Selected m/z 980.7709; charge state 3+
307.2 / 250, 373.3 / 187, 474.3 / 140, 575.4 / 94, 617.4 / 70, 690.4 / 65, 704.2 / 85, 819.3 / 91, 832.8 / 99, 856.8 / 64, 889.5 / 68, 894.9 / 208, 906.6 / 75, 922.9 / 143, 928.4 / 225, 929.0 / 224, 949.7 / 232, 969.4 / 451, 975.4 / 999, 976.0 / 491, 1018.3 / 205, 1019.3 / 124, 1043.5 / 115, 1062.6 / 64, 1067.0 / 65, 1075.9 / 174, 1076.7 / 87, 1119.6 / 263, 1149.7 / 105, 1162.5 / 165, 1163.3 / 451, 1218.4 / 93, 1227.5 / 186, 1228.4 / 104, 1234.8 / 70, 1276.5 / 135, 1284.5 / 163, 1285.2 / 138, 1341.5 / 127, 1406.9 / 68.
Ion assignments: y3 +PEK at 373.3, y4 +T at 474.3, y6 +SE at 690.4, y7 +E at 819.3, y9 +DK at 1062.6, y10 +S at 1149.7, y10²⁺ at 575.4, y13 +GSL at 1406.9, y16²⁺ +GSL at 832.8, y18²⁺ +SF at 949.7, y19²⁺ +H at 1018.3, y20²⁺ +N[Deamidated] at 1075.9, y22²⁺ +SS at 1162.5, y23²⁺ +E at 1227.5, y25²⁺ +NN at 1341.5, y26³⁺ +T at 928.4, b6 at 617.4, b10 at 1043.5, y13²⁺ or b7 at 704.2, y24²⁺ or b25²⁺ at 1284.5
Likeliest peptide: ASTNNESSN[Deamidated]HSFGSLGSLSDKESETPEK (50%)

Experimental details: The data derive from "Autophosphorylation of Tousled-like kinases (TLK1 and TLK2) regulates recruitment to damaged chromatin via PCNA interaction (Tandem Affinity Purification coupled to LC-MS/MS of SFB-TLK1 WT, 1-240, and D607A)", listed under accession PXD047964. The sample derives from Homo sapiens. Sample conditions: strain: HEK293T; material: cells; treatment: tandem affinity purification with SFB-TLK1 bait; extract: streptavidin and S-protein affinity purified complexes. Enzyme used for proteolysis: trypsin. Data acquired on Orbitrap Fusion Lumos. The fragment scans are low resolution (about ±0.5 m/z).